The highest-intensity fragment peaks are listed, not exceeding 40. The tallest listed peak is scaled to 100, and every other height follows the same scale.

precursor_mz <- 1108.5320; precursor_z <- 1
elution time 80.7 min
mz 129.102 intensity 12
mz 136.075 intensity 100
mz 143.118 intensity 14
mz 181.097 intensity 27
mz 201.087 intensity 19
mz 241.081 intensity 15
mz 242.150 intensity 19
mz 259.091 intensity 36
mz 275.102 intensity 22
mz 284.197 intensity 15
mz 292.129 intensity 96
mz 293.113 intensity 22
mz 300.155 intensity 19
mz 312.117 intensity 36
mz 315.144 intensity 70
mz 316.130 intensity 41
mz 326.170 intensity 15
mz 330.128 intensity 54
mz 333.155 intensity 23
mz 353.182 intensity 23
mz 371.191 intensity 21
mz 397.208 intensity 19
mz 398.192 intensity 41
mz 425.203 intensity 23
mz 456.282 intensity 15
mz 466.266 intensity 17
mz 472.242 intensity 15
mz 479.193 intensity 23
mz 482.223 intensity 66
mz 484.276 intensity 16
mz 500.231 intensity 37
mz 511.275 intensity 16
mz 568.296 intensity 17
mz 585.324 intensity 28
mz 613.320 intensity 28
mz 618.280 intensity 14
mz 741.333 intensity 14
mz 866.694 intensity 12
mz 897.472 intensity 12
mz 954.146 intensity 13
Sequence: EEALGLYQW, 0.99
Modifications: none
Calculated monoisotopic mass: 1107.5237 Da
Intensity explained: 48%
Bonds covered: 5 of 8
Protein match: Phosphatidylinositol 3,4,5-trisphosphate-dependent Rac exchanger 1 protein (PREX1, Q8TCU6)
Neutral mass: 1107.525 Da
Peak labels:
* 136.075 = imm Y
* 242.150 = int(ALG)
* 259.091 = b2
* 284.197 = int(LGL)
* 315.144 = y2-18
* 330.128 = b3
* 333.155 = y2
* 371.191 = int(EALG)
* 425.203 = b4-18
* 472.242 = a5
* 482.223 = b5-18
* 500.231 = b5
* 585.324 = a6
* 613.320 = b6

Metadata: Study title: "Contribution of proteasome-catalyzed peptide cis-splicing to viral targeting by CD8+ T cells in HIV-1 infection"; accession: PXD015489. Sample origin: Homo sapiens. Experimental condition: strain: C8166; material: T cell line cells; treatment: uninfected; extract: HLA class I-bound peptides (W6/32 immunoprecipitation). The peptides were measured without protease digestion. The mass spectrometer was Orbitrap Fusion Lumos.